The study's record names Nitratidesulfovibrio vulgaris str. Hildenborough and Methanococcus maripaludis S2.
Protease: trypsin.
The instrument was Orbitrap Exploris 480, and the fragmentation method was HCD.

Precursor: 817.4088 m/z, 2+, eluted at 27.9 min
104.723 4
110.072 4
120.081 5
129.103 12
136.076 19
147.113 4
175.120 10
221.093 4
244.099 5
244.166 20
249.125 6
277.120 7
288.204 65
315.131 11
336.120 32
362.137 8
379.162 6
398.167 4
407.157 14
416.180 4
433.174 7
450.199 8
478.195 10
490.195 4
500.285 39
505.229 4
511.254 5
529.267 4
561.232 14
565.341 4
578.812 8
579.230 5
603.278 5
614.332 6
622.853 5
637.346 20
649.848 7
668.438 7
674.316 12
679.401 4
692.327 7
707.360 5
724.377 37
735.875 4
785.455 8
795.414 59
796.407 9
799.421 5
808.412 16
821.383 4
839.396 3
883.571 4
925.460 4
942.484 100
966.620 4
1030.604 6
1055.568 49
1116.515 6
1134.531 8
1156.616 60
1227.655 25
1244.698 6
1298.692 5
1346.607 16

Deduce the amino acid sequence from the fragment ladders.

From precursor m/z 817.4088 and charge 2+, the neutral mass comes to 1632.803 Da.

y series, read from the C-terminus, starting from water plus a proton (19.018):
y1 175.120: +156.102 = R
y2 288.204: +113.084 = L/I
y4 500.285: +212.081 = a gap consistent with D + P
y5 637.346: +137.061 = H
y6 724.377: +87.031 = S
y7 795.414: +71.037 = A
y8 942.484: +147.070 = F
y9 1055.568: +113.084 = L/I
y10 1156.616: +101.048 = T
y11 1227.655: +71.039 = A
y12 1298.692: +71.037 = A
Between the last y ion and the whole peptide (MH+): 335.12 = a stretch that the mass alone does not identify

Reading from the N-terminal end, the b series starts at a proton (1.007):
b2 221.093: +220.086 = a gap consistent with G + Y
b3 336.120: +115.027 = D
b4 407.157: +71.037 = A
b5 478.195: +71.038 = A
b7 692.327: +214.132 = a gap consistent with L/I + T
b8 839.396: +147.069 = F
b? 1134.531: +295.135 = a stretch that the mass alone does not identify
b? 1346.607: +212.076 = a gap consistent with D + P
The gap from the last b ion to the whole peptide (MH+, less water) is 269.19, which corresponds to a gap consistent with L/I + R

From these steps alone: [220.086]DAATLFASH[212.076]LR. Each L may be isoleucine.

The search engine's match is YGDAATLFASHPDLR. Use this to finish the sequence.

220.086 = YG (calculated 220.085)
212.076 = PD (calculated 212.080)
Total: 1632.790 Da calculated, 1632.803 Da from the precursor.

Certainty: very high, 99%
Annotation: 942.48 y8, 288.20 y2, 1156.62 y10, 795.41 y7, 1055.57 y9, 500.29 y4, 724.38 y6, 336.12 b3, 1227.66 y11, 637.35 y5, 136.08 Imm-Y, 1346.61 b13, 561.23 b6-H2O, 407.16 b4, 674.32 b7-H2O, 315.13 int(GDAA), 175.12 y1, 478.20 b5, 450.20 a5, 1134.53 b11, 578.81 y10 2+, 692.33 b7, 649.85 y12 2+, 1116.52 b11-H2O, 379.16 a4, 614.33 y11 2+, 1298.69 y12, 707.36 y13 2+, 120.08 Imm-F, 221.09 b2, 735.88 y14 2+, 821.38 b8-H2O, 925.46 y8-NH3, 110.07 Imm-H, 839.40 b8